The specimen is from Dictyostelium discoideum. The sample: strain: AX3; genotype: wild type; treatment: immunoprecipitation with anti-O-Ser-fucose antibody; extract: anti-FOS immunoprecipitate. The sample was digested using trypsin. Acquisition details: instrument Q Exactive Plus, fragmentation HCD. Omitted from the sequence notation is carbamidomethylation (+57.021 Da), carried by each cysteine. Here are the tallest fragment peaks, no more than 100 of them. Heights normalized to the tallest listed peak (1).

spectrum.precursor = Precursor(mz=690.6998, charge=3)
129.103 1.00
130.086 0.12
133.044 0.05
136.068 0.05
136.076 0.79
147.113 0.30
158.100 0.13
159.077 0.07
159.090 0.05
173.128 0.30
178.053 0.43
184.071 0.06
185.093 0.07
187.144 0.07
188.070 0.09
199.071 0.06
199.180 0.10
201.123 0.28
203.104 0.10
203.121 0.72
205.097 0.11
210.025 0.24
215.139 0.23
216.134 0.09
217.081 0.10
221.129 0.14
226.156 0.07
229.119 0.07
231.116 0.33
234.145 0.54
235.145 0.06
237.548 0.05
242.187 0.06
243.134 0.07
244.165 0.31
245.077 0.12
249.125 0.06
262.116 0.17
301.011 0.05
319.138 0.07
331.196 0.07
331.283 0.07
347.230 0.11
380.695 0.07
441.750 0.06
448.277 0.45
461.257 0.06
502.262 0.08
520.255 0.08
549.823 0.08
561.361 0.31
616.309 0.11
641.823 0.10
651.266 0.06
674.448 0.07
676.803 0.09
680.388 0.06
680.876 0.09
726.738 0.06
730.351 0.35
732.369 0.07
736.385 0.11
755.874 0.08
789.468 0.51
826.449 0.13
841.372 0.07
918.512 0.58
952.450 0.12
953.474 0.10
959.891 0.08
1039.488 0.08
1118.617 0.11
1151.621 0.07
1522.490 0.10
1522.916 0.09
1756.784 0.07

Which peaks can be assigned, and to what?
mz,ion
129.103,y1-H2O
130.086,y1-NH3
136.076,immonium Y
147.113,y1
216.134,y2-H2O
234.145,y2
242.187,b2
347.230,y3
448.277,y4
520.255,b9++
561.361,y5
674.448,y6
732.369,y13++
736.385,b6
789.468,y7
918.512,y8
952.450,b8
953.474,b17-H2O++
1039.488,b9
1118.617,y10

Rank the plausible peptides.
IKYTTESESLEDLLTISK (almost certain)

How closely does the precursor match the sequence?
The computed m/z is 690.6999; the error is therefore -0.2 ppm.

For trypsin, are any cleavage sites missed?
1, namely after K2.

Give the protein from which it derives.
Uncharacterized protein (DDB_G0293126, Q54C69), residues 110 to 127.